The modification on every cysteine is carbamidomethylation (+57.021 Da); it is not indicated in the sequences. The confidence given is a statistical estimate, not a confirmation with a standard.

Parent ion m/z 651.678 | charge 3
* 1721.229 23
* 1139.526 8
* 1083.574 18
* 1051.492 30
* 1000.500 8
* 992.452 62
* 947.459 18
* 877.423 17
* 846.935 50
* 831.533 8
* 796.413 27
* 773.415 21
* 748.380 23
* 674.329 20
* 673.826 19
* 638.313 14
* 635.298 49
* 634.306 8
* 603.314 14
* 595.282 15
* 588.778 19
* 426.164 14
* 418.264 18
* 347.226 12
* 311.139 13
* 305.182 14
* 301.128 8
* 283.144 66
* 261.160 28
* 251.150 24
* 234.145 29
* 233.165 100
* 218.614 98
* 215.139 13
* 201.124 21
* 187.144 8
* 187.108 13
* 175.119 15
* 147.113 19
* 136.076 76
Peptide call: FLTGLSNHHEATQVAISK - 0.90
Mods: none
Molecular formula: C86H137N25O27
Calculated monoisotopic mass: 1952.0116 Da
Share of listed intensity explained: 32%
Backbone bonds with an ion: 7 of 17
Taxon: Drosophila melanogaster
Order taken from the database: F1-L2, G4-H8, H9-V14
Fragment annotation:
y1	147.113
y4-17(2+)	201.124
a2	233.165
y2	234.145
b2	261.160
y3	347.226
y4	418.264
b11-18(2+)	595.282
y15(2+)	796.413
y16(2+)	846.935
y10	1083.574

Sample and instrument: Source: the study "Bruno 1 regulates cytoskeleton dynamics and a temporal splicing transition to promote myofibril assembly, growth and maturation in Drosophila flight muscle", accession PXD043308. In terms of species, the sample is from Drosophila melanogaster. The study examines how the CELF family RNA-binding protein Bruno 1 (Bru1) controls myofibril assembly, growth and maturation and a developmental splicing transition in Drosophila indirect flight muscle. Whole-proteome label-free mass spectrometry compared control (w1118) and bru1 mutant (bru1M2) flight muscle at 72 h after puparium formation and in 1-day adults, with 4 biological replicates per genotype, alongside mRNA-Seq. Experimental condition: material: flight muscle. The protease here was trypsin. Instrument: Q Exactive HF, HCD.